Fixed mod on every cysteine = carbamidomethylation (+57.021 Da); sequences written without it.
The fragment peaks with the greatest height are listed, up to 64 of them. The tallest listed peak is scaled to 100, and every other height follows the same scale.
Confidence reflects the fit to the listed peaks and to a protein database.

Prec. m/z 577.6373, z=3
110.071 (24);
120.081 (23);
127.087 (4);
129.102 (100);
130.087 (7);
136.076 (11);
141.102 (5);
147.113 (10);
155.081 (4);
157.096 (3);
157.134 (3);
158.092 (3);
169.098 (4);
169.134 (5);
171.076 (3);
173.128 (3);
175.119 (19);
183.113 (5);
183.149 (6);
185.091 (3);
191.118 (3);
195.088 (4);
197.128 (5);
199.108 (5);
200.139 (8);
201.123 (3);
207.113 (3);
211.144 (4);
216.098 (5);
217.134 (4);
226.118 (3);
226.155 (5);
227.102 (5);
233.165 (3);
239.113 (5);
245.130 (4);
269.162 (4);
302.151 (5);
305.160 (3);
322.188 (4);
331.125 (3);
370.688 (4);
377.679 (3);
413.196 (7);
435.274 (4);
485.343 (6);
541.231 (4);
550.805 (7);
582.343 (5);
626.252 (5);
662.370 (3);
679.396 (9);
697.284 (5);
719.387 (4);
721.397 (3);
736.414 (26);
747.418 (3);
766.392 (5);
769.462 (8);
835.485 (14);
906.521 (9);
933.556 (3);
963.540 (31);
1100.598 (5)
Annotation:
| m/z | ion |
|---|---|
| 175.12 | y1 |
| 322.19 | y2 |
| 435.27 | y3 |
| 582.34 | y4 |
| 679.40 | y5 |
| 736.41 | y6 |
| 835.49 | y7 |
| 906.52 | y8 |
| 963.54 | y9 |
| 1100.60 | y10 |
| 550.81 | y10^2+ |
| 766.39 | y14^2+ |
| 200.14 | b2 |
| 413.20 | b8^2+ |
| 158.09 | y1-NH3 |
| 305.16 | y2-NH3 |
| 662.37 | y5-NH3 |
| 719.39 | y6-NH3 |
| 183.11 | b2-NH3 |
| 269.16 | b3-H2O |
| 127.09 | int(GP-CO) |
| 129.10 | int(VG-CO) |
| 155.08 | int(GP) |
| 157.10 | int(VG) |
| 195.09 | int(HG) |
| 216.10 | int(SQ) |
| 217.13 | int(PF-CO) |
| 239.11 | int(TH) |
| 245.13 | int(PF) |
| 302.15 | int(GPF) |
| 331.13 | int(SQD) |
| 110.07 | immonium H |
| 120.08 | immonium F |
Top candidate: AKSQDTHGAVGPFLFR
Estimated probability: 0.98
Intensity explained: 72%; Stretches of unproven order: A1-K2, S3-T6

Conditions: Recorded for this sample: run type: standard. Fragmentation technique: HCD. No biological sample was used; the peptides were synthesised.